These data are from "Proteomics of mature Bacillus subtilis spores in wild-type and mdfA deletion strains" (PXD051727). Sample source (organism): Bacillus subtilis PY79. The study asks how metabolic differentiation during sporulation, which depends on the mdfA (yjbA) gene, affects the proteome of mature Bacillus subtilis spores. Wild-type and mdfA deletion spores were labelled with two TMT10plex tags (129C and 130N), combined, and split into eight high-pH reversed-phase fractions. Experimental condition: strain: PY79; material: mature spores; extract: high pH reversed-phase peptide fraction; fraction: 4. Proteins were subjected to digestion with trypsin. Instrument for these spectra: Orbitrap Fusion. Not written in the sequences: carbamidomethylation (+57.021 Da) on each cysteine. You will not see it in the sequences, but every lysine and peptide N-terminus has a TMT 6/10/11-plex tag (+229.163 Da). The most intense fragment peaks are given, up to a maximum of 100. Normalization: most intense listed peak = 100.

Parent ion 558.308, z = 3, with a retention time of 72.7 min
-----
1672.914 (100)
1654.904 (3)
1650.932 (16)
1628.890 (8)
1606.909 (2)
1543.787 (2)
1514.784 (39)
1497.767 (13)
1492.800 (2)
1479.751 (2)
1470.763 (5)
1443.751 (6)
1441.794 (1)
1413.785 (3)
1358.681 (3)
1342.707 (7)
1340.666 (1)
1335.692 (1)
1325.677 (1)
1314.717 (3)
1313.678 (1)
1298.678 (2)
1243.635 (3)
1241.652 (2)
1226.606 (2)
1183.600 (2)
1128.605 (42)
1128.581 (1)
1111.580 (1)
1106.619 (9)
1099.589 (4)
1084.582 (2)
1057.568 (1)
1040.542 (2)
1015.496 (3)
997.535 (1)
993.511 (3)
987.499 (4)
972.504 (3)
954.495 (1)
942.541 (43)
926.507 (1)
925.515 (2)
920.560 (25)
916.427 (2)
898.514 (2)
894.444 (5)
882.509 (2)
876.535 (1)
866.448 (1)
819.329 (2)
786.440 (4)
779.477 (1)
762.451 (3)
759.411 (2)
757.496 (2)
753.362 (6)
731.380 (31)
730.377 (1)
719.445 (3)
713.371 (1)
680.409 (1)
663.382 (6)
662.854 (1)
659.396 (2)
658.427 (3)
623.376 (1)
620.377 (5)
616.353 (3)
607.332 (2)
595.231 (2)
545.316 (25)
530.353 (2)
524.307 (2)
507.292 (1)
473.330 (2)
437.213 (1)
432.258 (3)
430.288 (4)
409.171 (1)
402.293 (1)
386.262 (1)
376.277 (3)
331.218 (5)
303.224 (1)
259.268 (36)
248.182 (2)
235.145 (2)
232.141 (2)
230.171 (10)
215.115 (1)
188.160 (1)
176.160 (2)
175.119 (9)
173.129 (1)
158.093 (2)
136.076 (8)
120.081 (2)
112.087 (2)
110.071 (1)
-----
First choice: TVDADYVLITVGR with a sodium ion in place of a proton (+21.982 Da) (unlocalised)
Certainty: 90%
Also possible: none
Protein: Dihydrolipoyl dehydrogenase (pdhD, P21880)
Position in protein: 263-275
Taxon: Bacillus subtilis
Observed mass: 1671.902 Da
Labelled peaks: 175.12 (y_1) | 232.14 (y_2) | 432.26 (y_4) | 658.43 (y_6) | 757.50 (y_7) | 920.56 (y_8) | 1057.57 (y_9) | 1128.61 (y_10) | 1243.64 (y_11) | 331.22 (b_1) | 430.29 (b_2) | 545.32 (b_3) | 616.35 (b_4) | 753.36 (b_5) | 916.43 (b_6) | 1015.50 (b_7) | 1128.58 (b_8) | 1342.71 (b_10) | 158.09 (y_1-NH3) | 215.12 (y_2-NH3) | 1040.54 (y_9-NH3) | 1111.58 (y_10-NH3) | 1226.61 (y_11-NH3) | 1325.68 (y_12-NH3) | 662.85 (y_12-H2O^2) | 303.22 (a_1) | 402.29 (a_2) | 987.50 (a_7) | 1314.72 (a_10) | 1672.91 (parent) | 112.09 (imm R-NH3) | 136.08 (imm Y) | 230.17 (intact tag)